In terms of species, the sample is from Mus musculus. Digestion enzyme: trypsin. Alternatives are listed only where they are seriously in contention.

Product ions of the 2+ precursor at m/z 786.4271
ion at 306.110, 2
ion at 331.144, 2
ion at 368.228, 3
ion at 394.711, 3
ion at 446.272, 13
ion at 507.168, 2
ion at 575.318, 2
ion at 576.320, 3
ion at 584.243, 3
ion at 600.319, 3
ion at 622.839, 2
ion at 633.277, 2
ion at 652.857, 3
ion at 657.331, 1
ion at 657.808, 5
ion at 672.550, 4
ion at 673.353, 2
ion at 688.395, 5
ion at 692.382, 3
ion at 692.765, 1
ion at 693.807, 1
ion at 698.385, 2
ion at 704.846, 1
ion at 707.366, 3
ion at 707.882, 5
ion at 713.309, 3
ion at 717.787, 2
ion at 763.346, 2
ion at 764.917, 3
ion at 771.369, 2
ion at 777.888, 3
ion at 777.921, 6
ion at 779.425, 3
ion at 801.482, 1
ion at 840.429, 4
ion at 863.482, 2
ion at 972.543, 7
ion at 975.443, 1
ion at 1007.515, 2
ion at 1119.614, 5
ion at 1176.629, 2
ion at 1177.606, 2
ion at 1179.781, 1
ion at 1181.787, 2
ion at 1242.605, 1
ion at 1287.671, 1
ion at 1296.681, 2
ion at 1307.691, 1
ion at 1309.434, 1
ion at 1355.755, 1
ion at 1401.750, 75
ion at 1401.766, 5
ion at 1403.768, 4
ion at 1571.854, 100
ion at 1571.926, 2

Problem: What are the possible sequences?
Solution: [Carbamidomethyl]-IPQGFGNLLEGLTR
Probability correct: 90%
Alternative assignments: none

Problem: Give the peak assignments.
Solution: 368.228 (a3), 446.272 (y4), 575.318 (y5), 600.319 (b5), 652.857 (y12(2+)), 657.331 (b6), 688.395 (y6), 692.382 (y13-18(2+)), 771.369 (b7), 777.921 (precursor-17(2+)), 801.482 (y7), 972.543 (y9), 1119.614 (y10), 1176.629 (y11), 1287.671 (y12-17), 1296.681 (b12), 1401.750 (y13), 1571.854 (precursor)